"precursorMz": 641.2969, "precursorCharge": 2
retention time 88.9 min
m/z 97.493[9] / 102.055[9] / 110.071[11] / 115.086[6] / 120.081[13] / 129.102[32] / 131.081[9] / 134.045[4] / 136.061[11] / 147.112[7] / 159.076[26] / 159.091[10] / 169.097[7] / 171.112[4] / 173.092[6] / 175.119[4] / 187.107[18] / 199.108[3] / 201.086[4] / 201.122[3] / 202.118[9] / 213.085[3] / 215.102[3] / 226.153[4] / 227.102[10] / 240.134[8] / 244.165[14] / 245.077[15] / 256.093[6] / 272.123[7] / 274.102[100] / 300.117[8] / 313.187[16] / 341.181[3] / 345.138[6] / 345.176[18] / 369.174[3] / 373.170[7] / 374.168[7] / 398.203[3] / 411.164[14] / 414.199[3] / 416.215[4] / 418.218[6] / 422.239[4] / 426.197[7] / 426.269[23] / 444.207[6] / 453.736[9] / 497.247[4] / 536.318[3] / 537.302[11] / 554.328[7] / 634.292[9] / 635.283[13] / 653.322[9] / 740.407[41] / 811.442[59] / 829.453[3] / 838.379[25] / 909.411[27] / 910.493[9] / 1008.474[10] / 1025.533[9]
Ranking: {"TGDVAWQIS(ph)PK": 0.99}
PTMs: phosphorylation on S9
Elemental formula: C54H85N14O20P
Monoisotopic mass: 1280.5802 Da
Bond coverage: 7 of 10
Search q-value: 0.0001
Precursor neutral mass: 1280.579 Da
Residues the ladder does not order: T1-G2, W6-I8
Peak annotations: 129.10 y1-H2O, 131.08 a2, 147.11 y1, 159.08 b2, 159.09 W immonium, 171.11 internal VA, 187.11 internal DV-CO, 215.10 internal DV, 226.15 y2-H2O, 244.17 y2, 256.09 b3-H2O, 272.12 internal GDV, 274.10 b3, 313.19 y3-H3PO4, 345.18 a4, 373.17 b4, 411.16 y3, 416.22 a5, 426.20 b5-H2O, 426.27 y4-H3PO4, 444.21 b5, 554.33 y5-H3PO4, 634.29 y5-H2O, 635.28 y5-NH3, 740.41 y6-H3PO4, 811.44 y7-H3PO4, 838.38 y6, 909.41 y7, 1025.53 y9-H3PO4

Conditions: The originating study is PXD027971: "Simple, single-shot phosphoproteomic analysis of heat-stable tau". Species listed for the study: Macaca mulatta and Rattus norvegicus. Recorded for this sample: material: dorsolateral prefrontal cortex; time: 7 years of age; age group: young; extract: heat-stable fraction, TiO2 phosphopeptide enrichment. Peptides were produced with trypsin as the protease. Note that the instrument was Q Exactive.